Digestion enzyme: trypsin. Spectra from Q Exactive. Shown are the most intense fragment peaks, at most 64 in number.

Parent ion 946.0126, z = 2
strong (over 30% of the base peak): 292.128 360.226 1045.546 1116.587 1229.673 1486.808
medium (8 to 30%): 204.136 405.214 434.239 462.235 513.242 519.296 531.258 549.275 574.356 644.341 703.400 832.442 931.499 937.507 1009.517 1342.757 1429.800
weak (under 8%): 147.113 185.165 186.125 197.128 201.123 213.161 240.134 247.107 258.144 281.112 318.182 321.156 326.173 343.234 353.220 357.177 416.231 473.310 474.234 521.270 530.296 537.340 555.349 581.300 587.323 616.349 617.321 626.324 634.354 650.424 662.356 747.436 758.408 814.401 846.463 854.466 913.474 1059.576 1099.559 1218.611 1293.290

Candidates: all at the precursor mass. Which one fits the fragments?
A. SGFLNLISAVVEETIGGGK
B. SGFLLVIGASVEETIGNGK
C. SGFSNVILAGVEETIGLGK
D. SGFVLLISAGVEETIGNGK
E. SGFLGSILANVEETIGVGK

E, namely SGFLGSILANVEETIGVGK. b and y ions matched: 9 for A, 7 for B, 4 for C, 5 for D and 21 for E.

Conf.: high
Ion assignments: 147.113 is y1, 204.136 is y2, 360.226 is y4, 473.310 is y5, 574.356 is y6, 703.400 is y7, 832.442 is y8, 931.499 is y9, 1045.546 is y10, 1116.587 is y11, 1229.673 is y12, 1342.757 is y13, 1429.800 is y14, 1486.808 is y15, 292.128 is b3, 405.214 is b4, 462.235 is b5, 549.275 is b6, 662.356 is b7, 846.463 is b9, 1059.576 is b11, 186.125 is y2-H2O, 1099.559 is y11-NH3, 531.258 is b6-H2O, 644.341 is b7-H2O, 434.239 is a5, 521.270 is a6, 634.354 is a7, 937.507 is parent-NH3++, 201.123 is SI internal, 240.134 is LGS-H2O internal, 258.144 is LGS internal, 318.182 is GFL internal